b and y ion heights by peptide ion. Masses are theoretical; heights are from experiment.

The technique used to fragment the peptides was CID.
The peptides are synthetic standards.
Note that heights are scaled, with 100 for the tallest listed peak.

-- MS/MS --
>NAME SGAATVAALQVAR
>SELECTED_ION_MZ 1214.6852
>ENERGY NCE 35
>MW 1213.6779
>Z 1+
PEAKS
388.183 Th, 3 <b5>; 473.283 Th, 25 <y4>; 487.251 Th, 10 <b6>; 558.288 Th, 16 <b7>;
586.367 Th, 36 <y5>; 629.325 Th, 36 <b8>; 657.404 Th, 39 <y6>; 728.441 Th, 52 <y7>;
742.409 Th, 62 <b9>; 827.510 Th, 72 <y8>; 870.468 Th, 33 <b10>; 928.557 Th, 62 <y9>;
969.536 Th, 100 <b11>; 999.595 Th, 57 <y10>; 1040.573 Th, 56 <b12>; 1070.632 Th, 48 <y11>;
1127.653 Th, 21 <y12>

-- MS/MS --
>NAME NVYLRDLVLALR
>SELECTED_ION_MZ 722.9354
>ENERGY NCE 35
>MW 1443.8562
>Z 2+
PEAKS
288.203 Th, 5 <y2>; 359.240 Th, 11 <y3>; 377.182 Th, 18 <b3>; 472.324 Th, 18 <y4>;
478.306 Th, 5 <y8++>; 534.848 Th, 11 <y9++>; 543.819 Th, 5 <b9++>; 571.393 Th, 18 <y5>;
579.338 Th, 11 <b10++>; 616.380 Th, 18 <y10++>; 646.367 Th, 21 <b5>; 665.914 Th, 16 <y11++>;
684.477 Th, 100 <y6>; 761.394 Th, 97 <b6>; 799.504 Th, 58 <y7>; 874.478 Th, 13 <b7>;
955.605 Th, 3 <y8>; 973.547 Th, 42 <b8>; 1086.631 Th, 39 <b9>; 1157.668 Th, 47 <b10>;
1270.752 Th, 61 <b11>

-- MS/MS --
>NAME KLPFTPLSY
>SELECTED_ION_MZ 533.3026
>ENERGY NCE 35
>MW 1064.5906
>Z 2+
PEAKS
182.081 Th, 34 <y1>; 242.186 Th, 37 <b2>; 243.657 Th, 4 <b4++>; 269.113 Th, 51 <y2>;
339.239 Th, 2 <b3>; 342.708 Th, 2 <b6++>; 382.197 Th, 2 <y3>; 399.250 Th, 2 <b7++>;
442.766 Th, 22 <b8++>; 479.250 Th, 100 <y4>; 486.307 Th, 31 <b4>; 580.298 Th, 33 <y5>;
587.355 Th, 86 <b5>; 684.408 Th, 2 <b6>; 727.366 Th, 5 <y6>; 797.492 Th, 77 <b7>;
824.419 Th, 100 <y7>; 884.524 Th, 87 <b8>

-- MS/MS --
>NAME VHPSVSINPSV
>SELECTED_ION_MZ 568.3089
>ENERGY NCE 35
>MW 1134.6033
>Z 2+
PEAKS
205.118 Th, 3 <y2>; 237.135 Th, 9 <b2>; 302.171 Th, 52 <y3>; 304.164 Th, 1 <b6++>;
416.214 Th, 19 <y4>; 417.727 Th, 6 <b8++>; 421.219 Th, 2 <b4>; 466.253 Th, 14 <b9++>;
509.769 Th, 55 <b10++>; 518.775 Th, 6 <y10++>; 520.288 Th, 17 <b5>; 529.298 Th, 17 <y5>;
607.320 Th, 2 <b6>; 616.330 Th, 10 <y6>; 715.398 Th, 2 <y7>; 720.404 Th, 21 <b7>;
802.430 Th, 1 <y8>; 834.447 Th, 100 <b8>; 899.483 Th, 11 <y9>; 1018.532 Th, 3 <b10>

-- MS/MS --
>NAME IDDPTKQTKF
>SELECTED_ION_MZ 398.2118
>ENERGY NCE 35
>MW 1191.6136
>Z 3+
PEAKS
166.086 Th, 4 <y1>; 229.118 Th, 7 <b2>; 326.195 Th, 2 <y5++>; 344.145 Th, 18 <b3>;
376.719 Th, 18 <y6++>; 425.245 Th, 56 <y7++>; 482.759 Th, 47 <y8++>; 514.275 Th, 2 <b9++>;
523.287 Th, 6 <y4>; 540.272 Th, 100 <y9++>; 542.246 Th, 1 <b5>

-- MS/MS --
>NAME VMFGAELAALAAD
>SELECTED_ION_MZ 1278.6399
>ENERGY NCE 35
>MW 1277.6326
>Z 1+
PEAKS
644.361 Th, 1 <y7>; 748.370 Th, 3 <b7>; 773.404 Th, 3 <y8>; 819.407 Th, 8 <b8>;
844.441 Th, 3 <y9>; 890.444 Th, 27 <b9>; 1003.528 Th, 60 <b10>; 1048.531 Th, 2 <y11>;
1074.565 Th, 100 <b11>; 1145.602 Th, 87 <b12>

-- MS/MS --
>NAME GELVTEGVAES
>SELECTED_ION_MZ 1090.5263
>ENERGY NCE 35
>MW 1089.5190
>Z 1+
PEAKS
399.224 Th, 3 <b4>; 500.271 Th, 1 <b5>; 591.262 Th, 4 <y6>; 629.314 Th, 7 <b6>;
686.336 Th, 8 <b7>; 692.310 Th, 15 <y7>; 785.404 Th, 54 <b8>; 791.378 Th, 2 <y8>;
856.441 Th, 47 <b9>; 904.462 Th, 4 <y9>; 985.484 Th, 100 <b10>

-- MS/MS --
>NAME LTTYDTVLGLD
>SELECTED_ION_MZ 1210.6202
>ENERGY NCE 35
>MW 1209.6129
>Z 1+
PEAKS
417.234 Th, 2 <y4>; 594.277 Th, 3 <b5>; 617.350 Th, 5 <y6>; 695.325 Th, 4 <b6>;
732.377 Th, 6 <y7>; 794.393 Th, 29 <b7>; 895.441 Th, 2 <y8>; 907.477 Th, 29 <b8>;
964.499 Th, 29 <b9>; 996.488 Th, 3 <y9>; 1077.583 Th, 100 <b10>; 1097.536 Th, 1 <y10>

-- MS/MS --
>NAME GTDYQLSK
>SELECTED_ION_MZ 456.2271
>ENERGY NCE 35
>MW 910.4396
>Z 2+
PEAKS
147.113 Th, 5 <y1>; 159.076 Th, 17 <b2>; 234.145 Th, 24 <y2>; 274.103 Th, 6 <b3>;
347.229 Th, 13 <y3>; 377.193 Th, 7 <y6++>; 427.716 Th, 8 <y7++>; 437.167 Th, 7 <b4>;
475.287 Th, 13 <y4>; 565.225 Th, 7 <b5>; 638.351 Th, 29 <y5>; 678.309 Th, 19 <b6>;
753.378 Th, 100 <y6>; 765.341 Th, 13 <b7>

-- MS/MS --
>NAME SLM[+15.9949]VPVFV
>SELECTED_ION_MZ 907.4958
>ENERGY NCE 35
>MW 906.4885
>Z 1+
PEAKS
265.155 Th, 6 <y2>; 348.159 Th, 8 <b3>; 447.227 Th, 14 <b4>; 461.276 Th, 100 <y4>;
544.280 Th, 7 <b5>; 560.344 Th, 14 <y5>; 643.348 Th, 31 <b6>; 707.380 Th, 13 <y6>;
790.417 Th, 99 <b7>

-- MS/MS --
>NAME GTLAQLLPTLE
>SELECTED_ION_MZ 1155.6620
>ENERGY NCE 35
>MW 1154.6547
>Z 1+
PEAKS
459.245 Th, 13 <y4>; 572.329 Th, 9 <y5>; 584.340 Th, 15 <b6>; 685.413 Th, 2 <y6>;
697.424 Th, 100 <b7>; 794.477 Th, 8 <b8>; 813.472 Th, 3 <y7>; 895.525 Th, 11 <b9>;
997.593 Th, 2 <y9>; 1008.609 Th, 72 <b10>

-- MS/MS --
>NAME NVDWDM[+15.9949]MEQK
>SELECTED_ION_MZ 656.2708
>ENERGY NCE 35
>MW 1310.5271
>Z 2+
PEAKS
214.119 Th, 9 <b2>; 275.171 Th, 4 <y2>; 329.146 Th, 8 <b3>; 404.214 Th, 4 <y3>;
492.202 Th, 2 <y7++>; 515.225 Th, 7 <b4>; 535.254 Th, 5 <y4>; 549.715 Th, 13 <y8++>;
599.249 Th, 10 <y9++>; 630.252 Th, 10 <b5>; 682.290 Th, 9 <y5>; 777.287 Th, 5 <b6>;
797.317 Th, 24 <y6>; 908.328 Th, 6 <b7>; 983.396 Th, 21 <y7>; 1037.370 Th, 6 <b8>;
1098.423 Th, 100 <y8>; 1165.429 Th, 6 <b9>

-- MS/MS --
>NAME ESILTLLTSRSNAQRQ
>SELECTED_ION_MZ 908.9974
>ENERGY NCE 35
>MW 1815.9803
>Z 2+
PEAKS
431.236 Th, 3 <y3>; 473.744 Th, 3 <y8++>; 502.273 Th, 5 <y4>; 544.298 Th, 3 <b5>;
580.810 Th, 3 <y10++>; 616.316 Th, 8 <y5>; 637.352 Th, 5 <y11++>; 657.382 Th, 5 <b6>;
687.876 Th, 8 <y12++>; 693.883 Th, 5 <b13++>; 703.348 Th, 23 <y6>; 744.418 Th, 10 <y13++>;
757.912 Th, 3 <b14++>; 770.466 Th, 5 <b7>; 800.960 Th, 5 <y14++>; 835.963 Th, 100 <b15++>;
859.449 Th, 13 <y7>; 871.513 Th, 10 <b8>; 946.481 Th, 3 <y8>; 1047.529 Th, 3 <y9>;
1114.647 Th, 15 <b10>; 1201.679 Th, 3 <b11>; 1315.722 Th, 8 <b12>; 1386.759 Th, 8 <b13>;
1514.817 Th, 10 <b14>

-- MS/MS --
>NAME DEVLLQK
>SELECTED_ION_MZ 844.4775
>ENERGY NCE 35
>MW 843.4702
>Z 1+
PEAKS
245.077 Th, 23 <b2>; 275.171 Th, 20 <y2>; 344.145 Th, 90 <b3>; 388.255 Th, 50 <y3>;
457.229 Th, 100 <b4>; 501.340 Th, 55 <y4>; 570.313 Th, 62 <b5>; 600.408 Th, 63 <y5>;
698.372 Th, 16 <b6>; 729.451 Th, 57 <y6>